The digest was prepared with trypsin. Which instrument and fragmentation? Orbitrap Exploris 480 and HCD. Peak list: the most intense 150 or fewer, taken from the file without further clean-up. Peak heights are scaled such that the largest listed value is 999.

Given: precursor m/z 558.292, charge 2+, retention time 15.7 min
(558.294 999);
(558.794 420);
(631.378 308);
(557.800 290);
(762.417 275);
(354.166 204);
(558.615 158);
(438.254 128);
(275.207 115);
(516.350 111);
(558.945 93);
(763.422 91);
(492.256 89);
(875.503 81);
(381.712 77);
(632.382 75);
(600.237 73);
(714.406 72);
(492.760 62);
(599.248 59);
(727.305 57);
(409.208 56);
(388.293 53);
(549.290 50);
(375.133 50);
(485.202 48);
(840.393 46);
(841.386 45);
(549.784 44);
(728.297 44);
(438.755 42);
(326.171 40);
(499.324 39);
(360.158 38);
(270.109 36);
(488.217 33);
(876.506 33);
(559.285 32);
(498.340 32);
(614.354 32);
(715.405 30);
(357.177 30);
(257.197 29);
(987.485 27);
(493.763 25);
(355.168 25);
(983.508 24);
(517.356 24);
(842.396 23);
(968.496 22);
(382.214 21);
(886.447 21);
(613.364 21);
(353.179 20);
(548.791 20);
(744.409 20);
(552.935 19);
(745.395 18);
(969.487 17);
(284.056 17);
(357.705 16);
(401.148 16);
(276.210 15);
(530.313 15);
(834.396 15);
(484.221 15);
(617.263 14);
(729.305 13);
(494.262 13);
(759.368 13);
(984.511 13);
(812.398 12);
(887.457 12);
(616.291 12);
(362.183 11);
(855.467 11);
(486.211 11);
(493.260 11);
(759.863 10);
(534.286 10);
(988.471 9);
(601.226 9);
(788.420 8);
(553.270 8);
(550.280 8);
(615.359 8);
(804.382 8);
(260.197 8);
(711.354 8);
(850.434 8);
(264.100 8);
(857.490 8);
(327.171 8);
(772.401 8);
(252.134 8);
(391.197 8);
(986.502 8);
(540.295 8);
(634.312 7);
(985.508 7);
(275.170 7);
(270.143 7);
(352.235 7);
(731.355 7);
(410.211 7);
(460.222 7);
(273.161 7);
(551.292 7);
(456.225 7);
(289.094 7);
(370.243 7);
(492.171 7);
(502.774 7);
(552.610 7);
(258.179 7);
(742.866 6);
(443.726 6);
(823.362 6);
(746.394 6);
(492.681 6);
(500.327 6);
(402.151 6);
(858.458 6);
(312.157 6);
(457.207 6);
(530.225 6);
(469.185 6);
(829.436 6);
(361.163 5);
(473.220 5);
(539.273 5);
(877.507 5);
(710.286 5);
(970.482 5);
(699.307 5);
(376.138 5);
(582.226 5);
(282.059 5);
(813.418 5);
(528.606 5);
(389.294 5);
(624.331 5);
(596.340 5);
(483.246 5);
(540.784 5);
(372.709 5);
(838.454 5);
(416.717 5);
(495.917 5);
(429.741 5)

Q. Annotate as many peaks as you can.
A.
275.207	y2
388.293	y3
516.350	y4
631.378	y5
762.417	y6
381.712	y6++
875.503	y7
438.254	y7++
502.774	y8++
354.166	b3
485.202	b4
600.237	b5
728.297	b6
257.197	y2-H2O
258.179	y2-NH3
498.340	y4-H2O
499.324	y4-NH3
613.364	y5-H2O
614.354	y5-NH3
744.409	y6-H2O
745.395	y6-NH3
372.709	y6-H2O++
857.490	y7-H2O
429.741	y7-NH3++
582.226	b5-H2O
710.286	b6-H2O
823.362	b7-H2O
326.171	a3
549.290	parent-H2O++
549.784	parent-NH3++
558.294	parent++
357.177	internal DQL
360.158	internal LMD
370.243	internal QLK
375.133	internal MDQ
488.217	internal LMDQ
276.210	y2 isotope
327.171	a3 isotope
355.168	b3 isotope
361.163	internal LMD isotope
376.138	internal MDQ isotope
382.214	y6++ isotope
389.294	y3 isotope
438.755	y7++ isotope
500.327	y4-NH3 isotope
517.356	y4 isotope
558.794	parent++ isotope
615.359	y5-NH3 isotope
632.382	y5 isotope
729.305	b6 isotope
746.394	y6-NH3 isotope
763.422	y6 isotope
876.506	y7 isotope
877.507	y7 2nd isotope

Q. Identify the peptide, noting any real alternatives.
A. [Gln->pyro-Glu]-QELMDQLKK (prob. 99%)

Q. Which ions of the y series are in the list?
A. y2, y3, y4, y5, y6, y7 and y8.